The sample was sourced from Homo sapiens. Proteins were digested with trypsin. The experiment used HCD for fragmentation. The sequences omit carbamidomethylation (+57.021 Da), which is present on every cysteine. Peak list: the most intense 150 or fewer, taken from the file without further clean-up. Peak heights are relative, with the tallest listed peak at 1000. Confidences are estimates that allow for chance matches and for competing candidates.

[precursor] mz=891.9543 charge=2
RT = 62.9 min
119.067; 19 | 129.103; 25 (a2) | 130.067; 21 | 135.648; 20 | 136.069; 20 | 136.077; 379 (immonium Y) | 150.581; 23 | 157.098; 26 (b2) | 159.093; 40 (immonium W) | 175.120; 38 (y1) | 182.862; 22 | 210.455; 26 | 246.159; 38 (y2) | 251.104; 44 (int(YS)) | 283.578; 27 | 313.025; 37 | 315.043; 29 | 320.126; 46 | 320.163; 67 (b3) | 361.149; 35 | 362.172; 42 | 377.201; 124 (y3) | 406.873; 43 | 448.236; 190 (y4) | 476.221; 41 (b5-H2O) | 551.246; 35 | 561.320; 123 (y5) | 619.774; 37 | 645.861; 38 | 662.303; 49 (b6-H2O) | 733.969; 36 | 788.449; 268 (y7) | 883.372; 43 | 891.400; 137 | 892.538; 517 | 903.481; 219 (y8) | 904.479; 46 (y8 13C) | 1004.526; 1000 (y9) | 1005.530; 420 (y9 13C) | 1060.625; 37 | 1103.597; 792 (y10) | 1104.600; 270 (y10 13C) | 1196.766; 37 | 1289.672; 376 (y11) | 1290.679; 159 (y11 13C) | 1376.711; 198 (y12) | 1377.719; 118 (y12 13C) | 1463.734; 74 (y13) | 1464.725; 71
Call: GVYSSWVTDNILAMAR
Match confidence: 99%
Mods: none | Chemical formula: C79H123N21O24S | Intensity explained: 79% | Measured neutral mass: 1781.894 Da | Order not shown by the fragments: G1-V2, N10-I11